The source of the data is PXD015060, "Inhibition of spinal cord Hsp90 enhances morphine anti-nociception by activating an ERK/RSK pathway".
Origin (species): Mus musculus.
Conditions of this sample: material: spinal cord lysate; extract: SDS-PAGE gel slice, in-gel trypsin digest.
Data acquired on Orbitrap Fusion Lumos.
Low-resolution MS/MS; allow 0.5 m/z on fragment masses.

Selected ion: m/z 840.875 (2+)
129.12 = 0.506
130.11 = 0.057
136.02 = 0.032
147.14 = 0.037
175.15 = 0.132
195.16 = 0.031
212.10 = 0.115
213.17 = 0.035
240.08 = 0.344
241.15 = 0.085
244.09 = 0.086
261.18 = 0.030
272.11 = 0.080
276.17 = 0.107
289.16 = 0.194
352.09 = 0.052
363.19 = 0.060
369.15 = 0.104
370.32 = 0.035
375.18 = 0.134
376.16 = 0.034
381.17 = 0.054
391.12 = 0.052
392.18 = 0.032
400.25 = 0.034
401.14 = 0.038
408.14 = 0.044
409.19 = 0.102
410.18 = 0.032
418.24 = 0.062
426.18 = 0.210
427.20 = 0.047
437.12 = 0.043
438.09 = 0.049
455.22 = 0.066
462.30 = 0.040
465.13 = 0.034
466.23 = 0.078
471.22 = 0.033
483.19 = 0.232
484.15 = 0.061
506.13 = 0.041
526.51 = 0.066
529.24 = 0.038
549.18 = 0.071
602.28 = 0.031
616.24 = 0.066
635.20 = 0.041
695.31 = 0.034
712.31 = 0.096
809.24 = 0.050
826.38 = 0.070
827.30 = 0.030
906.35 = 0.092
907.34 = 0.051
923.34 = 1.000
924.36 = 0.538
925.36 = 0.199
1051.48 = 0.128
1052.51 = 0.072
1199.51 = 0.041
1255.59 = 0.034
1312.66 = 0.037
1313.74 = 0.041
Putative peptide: (-nh3)-QQEGGFKPNYMENR - very strong
Formula: C72H105N21O24S | Calculated monoisotopic mass: 1679.7362 Da | Intensity explained: 69% | Backbone bonds with an ion: 12 of 13 | Organism: Mus musculus | Measured neutral mass: 1679.735 Da
Peak annotations:
129.12 = 0.506 n/a
130.11 = 0.057 n/a
136.02 = 0.032 immonium Y
147.14 = 0.037 n/a
175.15 = 0.132 y1
195.16 = 0.031 n/a
212.10 = 0.115 a2
213.17 = 0.035 n/a
240.08 = 0.344 b2
241.15 = 0.085 n/a
244.09 = 0.086 n/a
261.18 = 0.030 n/a
272.11 = 0.080 y2-NH3
276.17 = 0.107 n/a
289.16 = 0.194 y2
352.09 = 0.052 b3-NH3
363.19 = 0.060 n/a
369.15 = 0.104 b3
370.32 = 0.035 b3 M+1
375.18 = 0.134 n/a
376.16 = 0.034 n/a
381.17 = 0.054 n/a
391.12 = 0.052 n/a
392.18 = 0.032 n/a
400.25 = 0.034 y3-H2O
401.14 = 0.038 y3-NH3
408.14 = 0.044 b4-H2O
409.19 = 0.102 b4-NH3
410.18 = 0.032 b4-NH3 M+1
418.24 = 0.062 y3
426.18 = 0.210 b4
427.20 = 0.047 b4 M+1
437.12 = 0.043 n/a
438.09 = 0.049 n/a
455.22 = 0.066 a5
462.30 = 0.040 y7++
465.13 = 0.034 b5-H2O
466.23 = 0.078 b5-NH3
471.22 = 0.033 n/a
483.19 = 0.232 b5
484.15 = 0.061 b5 M+1
506.13 = 0.041 n/a
526.51 = 0.066 n/a
529.24 = 0.038 n/a
549.18 = 0.071 y4
602.28 = 0.031 a6
616.24 = 0.066 n/a
635.20 = 0.041 n/a
695.31 = 0.034 y5-NH3
712.31 = 0.096 y5
809.24 = 0.050 y6-NH3
826.38 = 0.070 y6
827.30 = 0.030 y6 M+1
906.35 = 0.092 y7-NH3
907.34 = 0.051 y7-NH3 M+1
923.34 = 1.000 y7
924.36 = 0.538 y7 M+1
925.36 = 0.199 n/a
1051.48 = 0.128 y8
1052.51 = 0.072 y8 M+1
1199.51 = 0.041 n/a
1255.59 = 0.034 y10
1312.66 = 0.037 y11
1313.74 = 0.041 n/a